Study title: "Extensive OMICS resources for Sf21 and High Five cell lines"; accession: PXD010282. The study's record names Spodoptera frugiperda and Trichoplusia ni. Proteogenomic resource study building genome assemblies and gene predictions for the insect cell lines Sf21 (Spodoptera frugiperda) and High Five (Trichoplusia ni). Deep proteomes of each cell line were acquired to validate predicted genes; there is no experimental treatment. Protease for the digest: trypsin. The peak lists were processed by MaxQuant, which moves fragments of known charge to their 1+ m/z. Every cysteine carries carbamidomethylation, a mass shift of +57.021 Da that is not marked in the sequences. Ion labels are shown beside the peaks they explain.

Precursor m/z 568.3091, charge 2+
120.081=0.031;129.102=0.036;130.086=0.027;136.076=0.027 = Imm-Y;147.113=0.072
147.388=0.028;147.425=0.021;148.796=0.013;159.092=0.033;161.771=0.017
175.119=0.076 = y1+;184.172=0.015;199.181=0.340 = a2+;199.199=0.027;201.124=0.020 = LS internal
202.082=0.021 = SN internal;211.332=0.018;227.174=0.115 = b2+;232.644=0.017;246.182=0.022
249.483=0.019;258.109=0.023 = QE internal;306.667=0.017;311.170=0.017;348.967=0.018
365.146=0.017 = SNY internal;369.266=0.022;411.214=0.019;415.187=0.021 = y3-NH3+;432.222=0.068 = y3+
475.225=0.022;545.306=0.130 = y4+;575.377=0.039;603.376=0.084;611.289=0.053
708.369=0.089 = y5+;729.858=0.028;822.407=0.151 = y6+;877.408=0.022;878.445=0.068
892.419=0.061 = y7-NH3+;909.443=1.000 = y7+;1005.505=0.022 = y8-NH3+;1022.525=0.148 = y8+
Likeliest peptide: LLSNYLQER
Certainty: 99%
Modifications: none | Backbone bonds with an ion: 7 of 8